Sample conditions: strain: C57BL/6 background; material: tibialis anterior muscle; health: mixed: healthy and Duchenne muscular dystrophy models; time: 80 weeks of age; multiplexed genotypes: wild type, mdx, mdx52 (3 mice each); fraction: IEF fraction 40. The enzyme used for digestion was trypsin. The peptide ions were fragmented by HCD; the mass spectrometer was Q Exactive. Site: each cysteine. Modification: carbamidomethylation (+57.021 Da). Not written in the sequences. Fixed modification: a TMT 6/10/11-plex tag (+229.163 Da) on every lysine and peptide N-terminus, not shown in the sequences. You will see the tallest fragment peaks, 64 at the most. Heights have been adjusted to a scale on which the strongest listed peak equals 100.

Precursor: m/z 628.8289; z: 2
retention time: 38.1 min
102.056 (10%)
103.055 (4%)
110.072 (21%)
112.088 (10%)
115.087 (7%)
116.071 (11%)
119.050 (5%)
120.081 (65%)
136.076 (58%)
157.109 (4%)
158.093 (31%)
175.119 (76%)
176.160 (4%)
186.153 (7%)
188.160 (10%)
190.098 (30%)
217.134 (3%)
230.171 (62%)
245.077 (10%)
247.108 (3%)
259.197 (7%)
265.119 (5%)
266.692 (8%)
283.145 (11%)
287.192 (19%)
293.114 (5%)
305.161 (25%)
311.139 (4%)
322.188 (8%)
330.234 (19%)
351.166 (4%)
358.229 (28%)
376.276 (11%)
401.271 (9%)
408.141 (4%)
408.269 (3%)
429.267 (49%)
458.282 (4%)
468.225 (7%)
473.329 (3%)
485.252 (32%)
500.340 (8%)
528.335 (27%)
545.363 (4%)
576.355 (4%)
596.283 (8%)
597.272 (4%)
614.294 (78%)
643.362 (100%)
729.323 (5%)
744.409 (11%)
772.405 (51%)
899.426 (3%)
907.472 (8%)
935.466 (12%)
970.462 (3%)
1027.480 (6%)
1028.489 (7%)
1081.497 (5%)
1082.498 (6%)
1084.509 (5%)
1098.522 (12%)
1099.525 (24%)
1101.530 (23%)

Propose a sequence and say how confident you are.
GAAVDEYFR (prob. 99%)

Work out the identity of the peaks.
175.119: y1
322.188: y2
485.252: y3
614.294: y4
729.323: y5
899.426: y7
970.462: y8
287.192: b1
358.229: b2
429.267: b3
528.335: b4
643.362: b5
772.405: b6
935.466: b7
157.109: y1-H2O
158.093: y1-NH3
305.161: y2-NH3
468.225: y3-NH3
596.283: y4-H2O
597.272: y4-NH3
259.197: a1
330.234: a2
401.271: a3
500.340: a4
744.409: a6
907.472: a7
245.077: int DE
265.119: int EY-CO
283.145: int YF-CO
293.114: int EY
311.139: int YF
408.141: int DEY
102.056: imm E
112.088: imm R-NH3
120.081: imm F
136.076: imm Y
230.171: intact tag